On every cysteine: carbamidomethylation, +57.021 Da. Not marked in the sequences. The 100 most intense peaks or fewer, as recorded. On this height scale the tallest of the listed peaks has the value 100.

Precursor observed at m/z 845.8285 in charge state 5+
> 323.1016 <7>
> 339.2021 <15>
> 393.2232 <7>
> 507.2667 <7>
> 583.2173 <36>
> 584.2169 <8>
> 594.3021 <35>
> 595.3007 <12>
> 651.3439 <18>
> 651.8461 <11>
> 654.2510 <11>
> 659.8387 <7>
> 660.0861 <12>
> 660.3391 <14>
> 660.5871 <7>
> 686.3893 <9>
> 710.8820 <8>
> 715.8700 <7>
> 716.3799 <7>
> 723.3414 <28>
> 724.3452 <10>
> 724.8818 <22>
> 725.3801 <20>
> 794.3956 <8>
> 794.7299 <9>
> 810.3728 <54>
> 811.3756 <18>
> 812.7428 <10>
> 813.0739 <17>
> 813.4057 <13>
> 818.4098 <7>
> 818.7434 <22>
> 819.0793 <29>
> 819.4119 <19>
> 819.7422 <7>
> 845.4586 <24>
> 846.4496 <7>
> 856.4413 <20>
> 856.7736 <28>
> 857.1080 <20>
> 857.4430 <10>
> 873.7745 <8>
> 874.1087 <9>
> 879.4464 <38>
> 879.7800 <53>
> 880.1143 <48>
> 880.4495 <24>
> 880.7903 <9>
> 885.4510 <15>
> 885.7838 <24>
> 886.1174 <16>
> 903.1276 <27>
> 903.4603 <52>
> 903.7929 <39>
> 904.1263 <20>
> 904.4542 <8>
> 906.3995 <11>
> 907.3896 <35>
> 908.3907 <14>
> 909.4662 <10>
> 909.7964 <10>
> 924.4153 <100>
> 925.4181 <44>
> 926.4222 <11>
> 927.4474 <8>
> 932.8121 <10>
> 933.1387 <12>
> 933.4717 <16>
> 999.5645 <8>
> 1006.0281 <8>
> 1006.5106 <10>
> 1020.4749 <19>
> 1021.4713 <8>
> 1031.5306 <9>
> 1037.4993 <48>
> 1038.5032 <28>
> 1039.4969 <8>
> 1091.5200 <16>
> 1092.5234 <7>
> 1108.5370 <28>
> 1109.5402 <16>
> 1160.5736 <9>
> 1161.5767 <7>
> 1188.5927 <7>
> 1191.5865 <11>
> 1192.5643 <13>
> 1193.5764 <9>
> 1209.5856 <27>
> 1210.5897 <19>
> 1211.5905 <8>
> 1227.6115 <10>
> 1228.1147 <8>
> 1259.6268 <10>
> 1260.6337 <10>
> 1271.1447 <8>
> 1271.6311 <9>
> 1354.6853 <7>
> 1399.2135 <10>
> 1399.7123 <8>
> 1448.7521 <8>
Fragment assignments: none
Ranking: not identified

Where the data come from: Sample source (organism): Mus musculus. Conditions of this sample: genotype: wild type. Cleavage enzyme: trypsin. These are HCD spectra acquired on Q Exactive Plus.